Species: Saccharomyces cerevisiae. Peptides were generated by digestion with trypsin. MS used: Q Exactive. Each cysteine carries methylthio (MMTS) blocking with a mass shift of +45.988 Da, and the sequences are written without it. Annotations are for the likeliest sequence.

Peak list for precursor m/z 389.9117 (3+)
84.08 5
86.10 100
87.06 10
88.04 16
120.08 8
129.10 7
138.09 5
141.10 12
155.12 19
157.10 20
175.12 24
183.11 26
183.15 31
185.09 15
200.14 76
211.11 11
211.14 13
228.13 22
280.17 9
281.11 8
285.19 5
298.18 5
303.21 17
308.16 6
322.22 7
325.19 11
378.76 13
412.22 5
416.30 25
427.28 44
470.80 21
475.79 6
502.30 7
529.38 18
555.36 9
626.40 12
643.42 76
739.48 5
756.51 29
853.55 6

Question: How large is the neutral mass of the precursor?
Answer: Evaluating 3 × (m/z − 1.00728) gives 1166.713 Da.

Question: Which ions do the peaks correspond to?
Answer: 175.12 (y1 +R), 303.21 (y2 +K), 416.30 (y3 +L), 529.38 (y4 +L), 643.42 (y5 +N), 322.22 (y5++), 756.51 (y6 +I), 378.76 (y6++), 853.55 (y7 +P), 427.28 (y7++), 285.19 (y7+++), 470.80 (y8++ +S), 228.13 (b2 +NL), 412.22 (b4 +SP), 626.40 (y5-NH3), 739.48 (y6-NH3), 211.11 (b2-NH3), 87.06 (a1), 200.14 (a2), 157.10 (internal SP-CO), 183.15 (internal PI-CO), 185.09 (internal SP), 211.14 (internal PI), 280.17 (internal LSP-H2O), 298.18 (internal LSP), 325.19 (internal PIN), 84.08 (imm(K-NH3)), 86.10 (imm(L/I))

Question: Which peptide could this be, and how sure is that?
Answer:
1. NLSPINLLKR (confidence 99%)